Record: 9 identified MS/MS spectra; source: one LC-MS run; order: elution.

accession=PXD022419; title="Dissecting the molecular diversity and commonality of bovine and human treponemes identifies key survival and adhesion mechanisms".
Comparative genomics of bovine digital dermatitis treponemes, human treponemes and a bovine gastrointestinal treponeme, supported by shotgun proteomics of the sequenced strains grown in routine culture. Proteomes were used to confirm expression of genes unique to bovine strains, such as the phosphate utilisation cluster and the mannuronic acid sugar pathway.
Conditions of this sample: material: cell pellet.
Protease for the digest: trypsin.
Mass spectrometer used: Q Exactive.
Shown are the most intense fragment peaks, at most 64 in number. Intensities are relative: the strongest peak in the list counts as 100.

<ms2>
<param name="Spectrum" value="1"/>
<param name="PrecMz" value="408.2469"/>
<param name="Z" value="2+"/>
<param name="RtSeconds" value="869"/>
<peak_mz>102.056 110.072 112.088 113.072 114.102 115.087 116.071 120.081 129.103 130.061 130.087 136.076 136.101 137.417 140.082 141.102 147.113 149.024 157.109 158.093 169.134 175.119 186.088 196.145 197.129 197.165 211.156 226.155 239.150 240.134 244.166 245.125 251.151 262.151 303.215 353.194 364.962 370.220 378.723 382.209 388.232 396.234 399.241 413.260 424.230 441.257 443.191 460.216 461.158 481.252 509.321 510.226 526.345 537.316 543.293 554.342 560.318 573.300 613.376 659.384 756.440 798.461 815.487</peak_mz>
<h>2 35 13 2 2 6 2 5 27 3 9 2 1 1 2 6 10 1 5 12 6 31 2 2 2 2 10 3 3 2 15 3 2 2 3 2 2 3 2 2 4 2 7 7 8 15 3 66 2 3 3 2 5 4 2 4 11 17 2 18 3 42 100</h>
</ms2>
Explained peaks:
Imm-R-NH3	112.088
y1-H2O	157.109
y1-NH3	158.093
y1	175.119
b2-NH3	239.150
y2-NH3	245.125
y2	262.151
b3-NH3	353.194
b3	370.220
parent-H2O^2	399.241
a4	413.260
b4-NH3	424.230
b4	441.257
a5	526.345
b5-NH3	537.316
y5-NH3	543.293
b5	554.342
y5	560.318
y6	659.384
parent	815.487
Possible peptides:
1. RVNAISR (almost certain)

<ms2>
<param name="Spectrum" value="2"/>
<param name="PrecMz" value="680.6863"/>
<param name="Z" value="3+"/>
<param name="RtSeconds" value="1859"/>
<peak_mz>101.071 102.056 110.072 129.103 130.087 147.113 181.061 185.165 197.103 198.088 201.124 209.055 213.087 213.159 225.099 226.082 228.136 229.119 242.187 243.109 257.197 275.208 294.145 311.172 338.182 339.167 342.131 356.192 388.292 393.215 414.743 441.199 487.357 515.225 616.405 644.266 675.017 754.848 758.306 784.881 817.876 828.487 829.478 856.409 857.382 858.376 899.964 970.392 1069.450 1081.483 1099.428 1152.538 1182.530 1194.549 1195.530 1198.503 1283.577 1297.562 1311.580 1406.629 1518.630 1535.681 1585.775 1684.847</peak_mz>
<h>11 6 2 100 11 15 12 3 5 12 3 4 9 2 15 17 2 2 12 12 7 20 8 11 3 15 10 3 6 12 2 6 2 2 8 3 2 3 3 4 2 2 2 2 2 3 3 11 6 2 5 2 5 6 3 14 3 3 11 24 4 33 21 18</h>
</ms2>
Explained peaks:
a1	101.071
Imm-E	102.056
y1-H2O	129.103
y1-NH3	130.087
y1	147.113
internal-LV-CO	185.165
internal-VE-CO	201.124
internal-PD	213.087
internal-LV	213.159
b2-H2O	225.099
b2-NH3	226.082
internal-NL	228.136
internal-VE	229.119
internal-LK	242.187
b2	243.109
y2-H2O	257.197
y2	275.208
b3-H2O	338.182
b3-NH3	339.167
internal-PDE	342.131
b3	356.192
y3	388.292
y7^2	414.743
internal-PDEV	441.199
y4	487.357
internal-NRED	515.225
y5	616.405
parent-NH3^3	675.017
y13-NH3^2	784.881
b14-H2O^2	817.876
y7	828.487
b9-NH3	1081.483
b10-H2O	1194.549
b10-NH3	1195.530
b12-H2O	1406.629
b13-H2O	1535.681
y13	1585.775
y14	1684.847
Possible peptides:
1. QNLVENREDNPDEVLKK (almost certain)

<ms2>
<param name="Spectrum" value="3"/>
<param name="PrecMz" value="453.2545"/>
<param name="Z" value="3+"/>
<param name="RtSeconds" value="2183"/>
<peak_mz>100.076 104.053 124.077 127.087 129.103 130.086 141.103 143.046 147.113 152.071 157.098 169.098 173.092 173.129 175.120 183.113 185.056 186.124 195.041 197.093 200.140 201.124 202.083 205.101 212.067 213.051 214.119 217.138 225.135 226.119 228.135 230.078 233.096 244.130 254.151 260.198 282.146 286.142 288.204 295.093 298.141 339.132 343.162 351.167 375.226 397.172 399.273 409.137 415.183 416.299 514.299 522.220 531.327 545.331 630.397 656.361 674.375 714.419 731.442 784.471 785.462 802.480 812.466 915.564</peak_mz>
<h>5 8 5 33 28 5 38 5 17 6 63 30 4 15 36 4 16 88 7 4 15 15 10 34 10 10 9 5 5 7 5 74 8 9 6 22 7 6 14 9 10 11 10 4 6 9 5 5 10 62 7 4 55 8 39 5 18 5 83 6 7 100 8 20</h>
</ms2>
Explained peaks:
internal-AT	173.092
internal-TV-CO	173.129
y1	175.120
internal-TV-H2O	183.113
a2	186.124
b2-NH3	197.093
y3-NH3^2	200.140
internal-TV	201.124
internal-DN-CO	202.083
b2	214.119
internal-NL	228.135
internal-DN	230.078
internal-DK	244.130
y2	288.204
internal-DNL	343.162
y3-NH3	399.273
y3	416.299
y4-NH3	514.299
y4	531.327
y5	630.397
y6-NH3	714.419
y6	731.442
y7-H2O	784.471
y7	802.480
y8	915.564
Possible peptides:
1. NVDNLATVDKLR (almost certain)

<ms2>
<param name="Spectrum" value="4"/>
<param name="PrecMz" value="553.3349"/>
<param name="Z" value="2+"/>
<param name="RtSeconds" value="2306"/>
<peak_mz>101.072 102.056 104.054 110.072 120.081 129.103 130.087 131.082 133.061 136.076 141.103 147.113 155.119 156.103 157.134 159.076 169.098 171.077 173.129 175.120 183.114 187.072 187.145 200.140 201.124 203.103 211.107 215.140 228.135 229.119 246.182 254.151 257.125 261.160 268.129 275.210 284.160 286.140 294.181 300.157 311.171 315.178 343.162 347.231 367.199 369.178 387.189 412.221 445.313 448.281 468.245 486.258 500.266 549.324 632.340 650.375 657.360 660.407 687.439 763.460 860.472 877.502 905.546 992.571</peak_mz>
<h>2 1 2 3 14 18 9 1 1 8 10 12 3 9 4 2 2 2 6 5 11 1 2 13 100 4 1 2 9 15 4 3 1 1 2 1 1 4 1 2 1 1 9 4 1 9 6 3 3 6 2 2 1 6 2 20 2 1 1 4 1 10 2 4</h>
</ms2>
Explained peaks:
Imm-E	102.056
Imm-F	120.081
y1-H2O	129.103
y1-NH3	130.087
internal-SA-CO	131.082
y1	147.113
internal-SA	159.076
a2	173.129
b2-H2O	183.114
internal-EG	187.072
b2	201.124
b3-H2O	254.151
internal-FL	261.160
y2	275.210
internal-LEG	300.157
y4	445.313
y6	687.439
y8	905.546
y9	992.571
Possible peptides:
1. ISAFLEGIKK (almost certain)
Likely interfering peptide: DINITTTTVK (2+), giving b2 229.119, y2 246.182, b3 343.162, y3 347.231, y5 549.324, y6 650.375, y7 763.460, y8 877.502

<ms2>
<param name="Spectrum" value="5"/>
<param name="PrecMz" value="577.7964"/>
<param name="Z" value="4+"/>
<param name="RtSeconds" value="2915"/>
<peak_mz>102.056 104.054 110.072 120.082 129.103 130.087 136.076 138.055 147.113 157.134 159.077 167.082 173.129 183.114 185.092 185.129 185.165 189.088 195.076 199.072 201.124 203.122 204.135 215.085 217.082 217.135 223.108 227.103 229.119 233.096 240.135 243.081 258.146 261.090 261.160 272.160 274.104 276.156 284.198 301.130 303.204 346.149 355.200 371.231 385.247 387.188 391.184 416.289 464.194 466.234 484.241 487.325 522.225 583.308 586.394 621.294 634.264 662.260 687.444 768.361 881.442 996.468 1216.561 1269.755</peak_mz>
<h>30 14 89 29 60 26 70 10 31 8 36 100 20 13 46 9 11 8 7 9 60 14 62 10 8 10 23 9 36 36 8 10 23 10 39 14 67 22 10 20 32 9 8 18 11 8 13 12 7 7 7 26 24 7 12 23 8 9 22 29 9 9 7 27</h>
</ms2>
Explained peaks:
a1	102.056
Imm-M	104.054
Imm-H	110.072
y1-H2O	129.103
y1-NH3	130.087
Imm-Y	136.076
y1	147.113
y2	204.135
a2	233.096
b2-H2O	243.081
b2	261.090
internal-TVA	272.160
internal-VAL	284.198
y3	303.204
internal-PEK	355.200
internal-VTVA	371.231
y8-NH3^2	385.247
y4	416.289
internal-YYH	464.194
internal-PEKE	484.241
y5	487.325
internal-PEKEV	583.308
y6	586.394
y7	687.444
y12	1269.755
Possible peptides:
1. EMVESYYHPEKEVTVALVGK (highly likely)
Likely interfering peptide: TGDLFVMDEK (2+), giving b2 159.077, b3 274.104, y2 276.156, b4 387.188, y3 391.184, y4 522.225, y5 621.294, y6 768.361, y7 881.442, y8 996.468

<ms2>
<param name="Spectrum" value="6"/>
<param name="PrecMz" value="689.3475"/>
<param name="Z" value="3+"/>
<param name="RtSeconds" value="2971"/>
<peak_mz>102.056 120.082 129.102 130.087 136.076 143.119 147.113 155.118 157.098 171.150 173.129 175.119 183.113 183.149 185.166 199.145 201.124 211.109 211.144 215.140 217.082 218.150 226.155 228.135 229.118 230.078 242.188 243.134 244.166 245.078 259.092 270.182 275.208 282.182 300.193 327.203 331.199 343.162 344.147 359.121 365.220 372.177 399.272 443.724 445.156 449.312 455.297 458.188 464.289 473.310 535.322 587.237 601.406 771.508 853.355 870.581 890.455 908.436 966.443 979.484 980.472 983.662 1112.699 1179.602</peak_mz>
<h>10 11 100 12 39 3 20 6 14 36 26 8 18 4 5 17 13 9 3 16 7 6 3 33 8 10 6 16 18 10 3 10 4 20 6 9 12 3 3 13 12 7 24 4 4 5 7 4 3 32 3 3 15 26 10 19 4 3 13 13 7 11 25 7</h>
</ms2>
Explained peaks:
Imm-E	102.056
y1-H2O	129.102
y1-NH3	130.087
Imm-Y	136.076
y1	147.113
y3-H2O^2	157.098
a2	215.140
y2-H2O	226.155
b2	243.134
y2	244.166
y3	331.199
b3	372.177
y7	853.355
b7	890.455
y8	966.443
Possible peptides:
1. LEEIKNYPILYDEDSPK (highly likely)
Likely interfering peptide: VVTVADEEAVFAK (2+), giving b2 199.145, y2 218.150, b3 300.193, y3 365.220, y4 464.289, y5 535.322, y8 908.436

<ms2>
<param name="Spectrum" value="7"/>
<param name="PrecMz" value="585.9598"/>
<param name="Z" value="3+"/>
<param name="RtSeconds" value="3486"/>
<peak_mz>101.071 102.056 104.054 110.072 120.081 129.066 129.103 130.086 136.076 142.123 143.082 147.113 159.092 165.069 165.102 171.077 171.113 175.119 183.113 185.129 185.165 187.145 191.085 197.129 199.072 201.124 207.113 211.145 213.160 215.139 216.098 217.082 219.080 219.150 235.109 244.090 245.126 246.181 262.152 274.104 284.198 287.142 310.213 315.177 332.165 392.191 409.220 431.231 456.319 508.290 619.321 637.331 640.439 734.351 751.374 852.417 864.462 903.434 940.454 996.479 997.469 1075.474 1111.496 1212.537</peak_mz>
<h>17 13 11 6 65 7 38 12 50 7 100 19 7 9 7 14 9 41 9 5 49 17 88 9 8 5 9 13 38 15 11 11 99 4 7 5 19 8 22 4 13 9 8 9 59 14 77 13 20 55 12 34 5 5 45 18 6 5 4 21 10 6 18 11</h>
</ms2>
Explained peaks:
Imm-E	102.056
Imm-M	104.054
Imm-F	120.081
y1	175.119
internal-LV-CO	185.165
internal-LT-CO	187.145
a2	191.085
internal-LT-H2O	197.129
internal-TD-H2O	199.072
internal-FS-CO	207.113
internal-LV	213.160
internal-LT	215.139
internal-TN	216.098
internal-TD	217.082
b2	219.080
internal-FS	235.109
y2-NH3	245.126
y2	262.152
internal-TDG	274.104
b3	332.165
y3-NH3	392.191
y3	409.220
b4	431.231
y4	508.290
y5-H2O	619.321
y5	637.331
y6-NH3	734.351
y6	751.374
y7	852.417
y9	996.479
y10	1111.496
Possible peptides:
1. SMLVLTDGSTNEVFSR (almost certain)

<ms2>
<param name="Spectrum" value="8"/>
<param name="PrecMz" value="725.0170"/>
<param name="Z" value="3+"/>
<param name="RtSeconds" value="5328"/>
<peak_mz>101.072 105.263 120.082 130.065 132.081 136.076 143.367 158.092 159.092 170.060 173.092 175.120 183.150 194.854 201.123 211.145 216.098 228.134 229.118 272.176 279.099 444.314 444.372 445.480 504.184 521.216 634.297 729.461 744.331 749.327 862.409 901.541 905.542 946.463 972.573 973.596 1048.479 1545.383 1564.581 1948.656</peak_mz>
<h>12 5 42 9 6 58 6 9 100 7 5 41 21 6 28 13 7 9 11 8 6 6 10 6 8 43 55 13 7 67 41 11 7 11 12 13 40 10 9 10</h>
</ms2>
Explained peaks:
Imm-F	120.082
Imm-Y	136.076
y1-NH3	158.092
Imm-W	159.092
y1	175.120
internal-PL-CO	183.150
internal-DL-CO	201.123
internal-PL	211.145
internal-DL	229.118
internal-YD	279.099
y4-NH3	504.184
y4	521.216
y5	634.297
y6	749.327
y7	862.409
y8	1048.479
Possible peptides:
1. SSYDLFTTPLWLDIAC[Carbamidomethyl]DR (highly likely)

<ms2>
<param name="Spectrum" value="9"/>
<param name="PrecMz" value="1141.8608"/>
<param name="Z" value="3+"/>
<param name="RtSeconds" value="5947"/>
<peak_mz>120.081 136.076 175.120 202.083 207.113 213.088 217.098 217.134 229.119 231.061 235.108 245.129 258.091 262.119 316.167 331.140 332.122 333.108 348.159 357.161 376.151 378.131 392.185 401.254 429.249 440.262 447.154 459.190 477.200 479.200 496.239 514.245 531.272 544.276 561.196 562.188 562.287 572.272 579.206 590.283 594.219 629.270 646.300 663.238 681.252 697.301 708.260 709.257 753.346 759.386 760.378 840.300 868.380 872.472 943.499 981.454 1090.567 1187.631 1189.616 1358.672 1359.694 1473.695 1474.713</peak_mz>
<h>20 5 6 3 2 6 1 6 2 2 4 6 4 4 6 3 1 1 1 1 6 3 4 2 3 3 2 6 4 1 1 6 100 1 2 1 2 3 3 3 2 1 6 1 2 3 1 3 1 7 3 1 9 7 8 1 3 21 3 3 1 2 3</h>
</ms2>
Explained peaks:
Imm-F	120.081
Imm-Y	136.076
y1	175.120
internal-NS	202.083
internal-SF-CO	207.113
internal-PD	213.088
internal-SF-H2O	217.098
internal-PF-CO	217.134
internal-DL	229.119
b2	231.061
internal-SF	235.108
internal-PF	245.129
internal-PC[Carbamidomethyl]	258.091
internal-FN	262.119
internal-PFA	316.167
internal-PC[Carbamidomethyl]V	357.161
internal-PDY	376.151
b3	378.131
internal-LYD	392.185
internal-PFAI	429.249
internal-PDYT	477.200
y4-NH3	514.245
y4	531.272
b5-H2O	561.196
b5-NH3	562.188
b5	579.206
internal-PDYTL	590.283
y5-NH3	629.270
y5	646.300
b6-H2O	708.260
b6-NH3	709.257
internal-PDYTLY	753.346
y6	759.386
b7-NH3	840.300
y7	872.472
y8	943.499
y9	1090.567
y10	1187.631
y12	1358.672
y13	1473.695
Possible peptides:
1. DDFNSFMPDYTLYDLIDGNPFAILDPC[Carbamidomethyl]VR (highly likely)